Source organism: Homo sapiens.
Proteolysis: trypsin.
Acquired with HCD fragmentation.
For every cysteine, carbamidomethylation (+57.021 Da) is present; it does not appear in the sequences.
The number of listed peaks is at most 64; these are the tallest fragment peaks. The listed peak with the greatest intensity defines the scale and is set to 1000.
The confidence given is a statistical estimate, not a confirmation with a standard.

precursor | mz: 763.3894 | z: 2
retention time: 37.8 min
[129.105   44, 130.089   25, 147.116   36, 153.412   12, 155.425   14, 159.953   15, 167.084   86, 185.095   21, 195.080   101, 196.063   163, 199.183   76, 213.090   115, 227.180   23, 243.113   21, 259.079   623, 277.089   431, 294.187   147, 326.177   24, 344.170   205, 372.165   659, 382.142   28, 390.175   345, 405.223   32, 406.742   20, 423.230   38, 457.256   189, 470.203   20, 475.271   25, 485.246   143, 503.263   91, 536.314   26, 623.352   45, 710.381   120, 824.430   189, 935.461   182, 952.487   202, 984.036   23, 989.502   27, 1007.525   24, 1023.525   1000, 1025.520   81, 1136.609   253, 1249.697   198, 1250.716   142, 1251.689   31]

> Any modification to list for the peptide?
Yes. To report: oxidation on M2.

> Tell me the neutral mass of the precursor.
Evaluating 2 × (m/z − 1.00728) gives 1524.764 Da.

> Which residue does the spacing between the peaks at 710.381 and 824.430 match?
The observed gap, 114.049, agrees with the residue mass of asparagine (N), 114.043.

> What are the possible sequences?
EM[Oxidation]LIAQNSSLEFK - 99%

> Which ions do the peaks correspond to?
* 129.105 = y1-H2O
* 130.089 = y1-NH3
* 147.116 = y1
* 199.183 = LI-CO internal
* 213.090 = b2-CH4SO
* 227.180 = LI internal
* 243.113 = QN internal
* 259.079 = b2-H2O
* 277.089 = b2
* 294.187 = y2
* 326.177 = b3-CH4SO
* 372.165 = b3-H2O
* 390.175 = b3
* 405.223 = y3-H2O
* 423.230 = y3
* 485.246 = b4-H2O
* 503.263 = b4
* 536.314 = y4
* 623.352 = y5
* 710.381 = y6
* 824.430 = y7
* 935.461 = y8-NH3
* 952.487 = y8
* 1023.525 = y9
* 1136.609 = y10
* 1249.697 = y11

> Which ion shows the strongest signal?
That peak, m/z 1023.525, is y9: the last 9 residues (AQNSSLEFK), charge 1+.

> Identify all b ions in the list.
b2, b3 and b4.